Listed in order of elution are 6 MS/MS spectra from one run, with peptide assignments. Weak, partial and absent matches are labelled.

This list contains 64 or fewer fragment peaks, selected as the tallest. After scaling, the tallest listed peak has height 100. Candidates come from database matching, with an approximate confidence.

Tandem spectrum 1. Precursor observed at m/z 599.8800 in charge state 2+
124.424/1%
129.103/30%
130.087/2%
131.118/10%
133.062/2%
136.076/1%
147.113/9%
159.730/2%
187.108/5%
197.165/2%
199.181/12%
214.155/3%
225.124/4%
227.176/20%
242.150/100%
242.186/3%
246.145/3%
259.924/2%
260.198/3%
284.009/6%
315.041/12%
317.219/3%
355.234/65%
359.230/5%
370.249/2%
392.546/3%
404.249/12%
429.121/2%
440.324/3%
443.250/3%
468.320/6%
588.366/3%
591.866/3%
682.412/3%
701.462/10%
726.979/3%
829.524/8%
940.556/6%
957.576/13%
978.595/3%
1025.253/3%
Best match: no peptide assigned

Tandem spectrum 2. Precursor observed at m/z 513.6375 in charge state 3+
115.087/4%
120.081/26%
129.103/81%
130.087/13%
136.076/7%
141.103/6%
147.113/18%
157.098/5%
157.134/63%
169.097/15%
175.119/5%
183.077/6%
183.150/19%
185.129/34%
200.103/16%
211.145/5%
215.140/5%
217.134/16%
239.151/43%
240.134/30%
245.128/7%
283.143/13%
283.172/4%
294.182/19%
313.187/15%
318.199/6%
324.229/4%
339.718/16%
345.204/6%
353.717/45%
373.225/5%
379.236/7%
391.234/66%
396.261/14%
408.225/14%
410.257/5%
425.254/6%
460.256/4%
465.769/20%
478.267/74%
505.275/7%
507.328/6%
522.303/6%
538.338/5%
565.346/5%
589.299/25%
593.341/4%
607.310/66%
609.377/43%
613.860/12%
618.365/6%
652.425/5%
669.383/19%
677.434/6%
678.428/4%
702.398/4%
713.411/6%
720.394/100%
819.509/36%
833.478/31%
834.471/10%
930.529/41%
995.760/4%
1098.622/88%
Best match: LAQKPAPLLESPFK
Confidence: confident, 99%
Interpreted peaks: [(120.08, "immonium F"), (129.10, "y1-H2O"), (130.09, "y1-NH3"), (141.10, "int(PA-CO)"), (147.11, "y1"), (157.13, "a2"), (169.10, "int(PA)"), (183.15, "int(PL-CO)"), (185.13, "b2"), (200.10, "int(AQ)"), (211.15, "int(PL)"), (217.13, "int(PF-CO)"), (245.13, "int(PF)"), (294.18, "y2"), (313.19, "b3"), (324.23, "int(PLL)"), (345.20, "b7-NH3^2"), (353.72, "b7^2"), (373.23, "y3-H2O"), (379.24, "int(PAPL)"), (391.23, "y3"), (410.26, "b8^2"), (425.25, "int(AQKP)"), (460.26, "y4-H2O"), (465.77, "y8^2"), (478.27, "y4"), (538.34, "b5"), (589.30, "y5-H2O"), (607.31, "y5"), (609.38, "b6"), (613.86, "y11^2"), (669.38, "y12-NH3^2"), (713.41, "y13^2"), (720.39, "y6"), (819.51, "b8"), (833.48, "y7"), (930.53, "y8"), (1098.62, "y10")]

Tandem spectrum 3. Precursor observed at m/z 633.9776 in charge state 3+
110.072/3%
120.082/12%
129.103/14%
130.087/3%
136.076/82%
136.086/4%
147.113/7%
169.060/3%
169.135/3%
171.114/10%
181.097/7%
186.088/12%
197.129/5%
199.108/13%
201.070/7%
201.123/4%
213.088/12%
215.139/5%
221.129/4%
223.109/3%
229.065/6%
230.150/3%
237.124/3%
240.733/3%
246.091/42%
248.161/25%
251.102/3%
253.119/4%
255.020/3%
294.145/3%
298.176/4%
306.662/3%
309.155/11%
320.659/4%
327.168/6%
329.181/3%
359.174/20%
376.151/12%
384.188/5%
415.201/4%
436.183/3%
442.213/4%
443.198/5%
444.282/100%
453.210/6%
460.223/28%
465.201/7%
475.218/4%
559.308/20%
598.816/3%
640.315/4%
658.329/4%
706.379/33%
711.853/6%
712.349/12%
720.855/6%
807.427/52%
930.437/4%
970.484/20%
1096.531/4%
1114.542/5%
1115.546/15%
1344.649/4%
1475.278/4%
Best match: MNLTPTQGSYTFDPVTK
Confidence: confident, 99%
Interpreted peaks: [(120.08, "immonium F"), (129.10, "y1-H2O"), (130.09, "y1-NH3"), (136.08, "immonium Y"), (147.11, "y1"), (169.14, "int(PV-CO)"), (171.11, "int(TP-CO)"), (181.10, "int(TP-H2O)"), (186.09, "int(QG)"), (197.13, "int(PV)"), (199.11, "int(TP)"), (201.12, "int(VT)"), (213.09, "int(DP)"), (215.14, "int(LT)"), (223.11, "int(SY-CO)"), (229.07, "b2-NH3"), (230.15, "y2-H2O"), (246.09, "b2"), (248.16, "y2"), (251.10, "int(SY)"), (298.18, "int(PVT)"), (309.16, "int(PTQ-H2O)"), (327.17, "int(PTQ)"), (329.18, "int(NLT)"), (359.17, "b3"), (384.19, "int(PTQG)"), (436.18, "int(QGSY)"), (442.21, "b4-H2O"), (443.20, "b4-NH3"), (444.28, "y4"), (460.22, "b4"), (559.31, "y5"), (640.32, "b6-H2O"), (658.33, "b6"), (706.38, "y6"), (711.85, "y13-H2O^2"), (720.86, "y13^2"), (807.43, "y7"), (930.44, "b9"), (970.48, "y8"), (1096.53, "y10-H2O"), (1114.54, "y10")]

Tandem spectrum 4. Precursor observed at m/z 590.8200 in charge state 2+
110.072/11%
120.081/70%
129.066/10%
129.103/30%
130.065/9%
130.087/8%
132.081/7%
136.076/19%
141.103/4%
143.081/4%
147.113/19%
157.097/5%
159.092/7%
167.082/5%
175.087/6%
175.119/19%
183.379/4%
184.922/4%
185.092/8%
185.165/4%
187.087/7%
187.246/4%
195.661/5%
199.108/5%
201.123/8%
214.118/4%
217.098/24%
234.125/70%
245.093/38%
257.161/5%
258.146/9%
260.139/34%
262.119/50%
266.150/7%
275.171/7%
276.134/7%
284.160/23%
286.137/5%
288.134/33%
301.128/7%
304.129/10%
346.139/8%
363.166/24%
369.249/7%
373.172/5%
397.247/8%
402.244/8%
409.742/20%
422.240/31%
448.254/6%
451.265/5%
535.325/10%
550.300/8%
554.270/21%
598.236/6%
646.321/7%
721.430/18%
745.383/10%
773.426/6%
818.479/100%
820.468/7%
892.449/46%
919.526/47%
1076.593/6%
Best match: NFTPSVIFQK
Confidence: confident, 99%
Interpreted peaks: [(120.08, "immonium F"), (129.10, "y1-H2O"), (130.09, "y1-NH3"), (147.11, "y1"), (157.10, "int(PS-CO)"), (167.08, "int(PS-H2O)"), (185.09, "int(PS)"), (199.11, "int(TP)"), (234.13, "a2"), (245.09, "b2-NH3"), (257.16, "y2-H2O"), (258.15, "y2-NH3"), (262.12, "b2"), (266.15, "int(PSV-H2O)"), (275.17, "y2"), (276.13, "int(FQ)"), (284.16, "int(PSV)"), (346.14, "b3-NH3"), (363.17, "b3"), (397.25, "int(PSVI)"), (409.74, "y7^2"), (422.24, "y3"), (451.27, "y8-H2O^2"), (535.33, "y4"), (646.32, "b6"), (721.43, "y6"), (818.48, "y7"), (919.53, "y8")]

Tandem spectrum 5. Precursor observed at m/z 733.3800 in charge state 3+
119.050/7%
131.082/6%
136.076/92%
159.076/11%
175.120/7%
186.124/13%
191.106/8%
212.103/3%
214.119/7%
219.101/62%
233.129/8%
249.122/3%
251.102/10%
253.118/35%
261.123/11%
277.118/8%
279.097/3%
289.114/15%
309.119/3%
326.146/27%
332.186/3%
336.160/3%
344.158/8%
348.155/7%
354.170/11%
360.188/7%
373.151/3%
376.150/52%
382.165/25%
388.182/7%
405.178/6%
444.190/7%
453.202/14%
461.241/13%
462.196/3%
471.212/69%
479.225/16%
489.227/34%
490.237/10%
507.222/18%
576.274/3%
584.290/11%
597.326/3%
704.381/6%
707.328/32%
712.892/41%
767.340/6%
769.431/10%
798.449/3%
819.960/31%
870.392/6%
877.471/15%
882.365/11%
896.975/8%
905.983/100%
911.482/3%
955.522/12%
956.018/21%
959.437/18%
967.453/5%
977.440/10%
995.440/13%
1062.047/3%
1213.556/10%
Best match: SSNVGDTLPTGQLSNIPWRR
Confidence: probable, 90%
Interpreted peaks: [(175.12, "y1"), (261.12, "a3"), (289.11, "b3"), (360.19, "a4"), (388.18, "b4"), (597.33, "y4-NH3"), (704.38, "y12-NH3^2"), (712.89, "y12^2"), (769.43, "y13^2"), (819.96, "y14^2"), (877.47, "y15^2"), (896.98, "y16-H2O^2"), (905.98, "y16^2"), (911.48, "y7-NH3"), (955.52, "y17^2"), (956.02, "y17^2 isotope")]

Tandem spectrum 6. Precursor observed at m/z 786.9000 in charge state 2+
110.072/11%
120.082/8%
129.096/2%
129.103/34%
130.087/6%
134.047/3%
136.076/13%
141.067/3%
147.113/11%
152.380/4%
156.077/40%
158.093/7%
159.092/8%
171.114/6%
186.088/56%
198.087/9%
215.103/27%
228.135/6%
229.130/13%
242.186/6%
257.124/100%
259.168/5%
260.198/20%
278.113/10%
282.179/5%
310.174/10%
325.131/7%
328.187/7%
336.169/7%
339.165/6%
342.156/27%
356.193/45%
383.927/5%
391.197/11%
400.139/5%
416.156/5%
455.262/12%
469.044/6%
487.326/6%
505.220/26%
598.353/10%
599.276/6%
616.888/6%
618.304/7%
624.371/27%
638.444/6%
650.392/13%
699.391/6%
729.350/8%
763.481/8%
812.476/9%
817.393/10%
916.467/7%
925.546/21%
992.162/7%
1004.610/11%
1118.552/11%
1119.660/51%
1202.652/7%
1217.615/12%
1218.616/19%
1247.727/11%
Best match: NAAVVMAVAQLYWH
Confidence: confident, 99%
Interpreted peaks: [(110.07, "immonium H"), (136.08, "immonium Y"), (156.08, "y1"), (158.09, "a2"), (159.09, "immonium W"), (171.11, "int(AV)"), (186.09, "b2"), (229.13, "a3"), (257.12, "b3"), (339.17, "b4-NH3"), (342.16, "y2"), (356.19, "b4"), (455.26, "b5"), (505.22, "y3"), (618.30, "y4"), (817.39, "y6"), (916.47, "y7"), (1118.55, "y9"), (1217.62, "y10")]

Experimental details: The sample originates from Homo sapiens. Fragmented using HCD.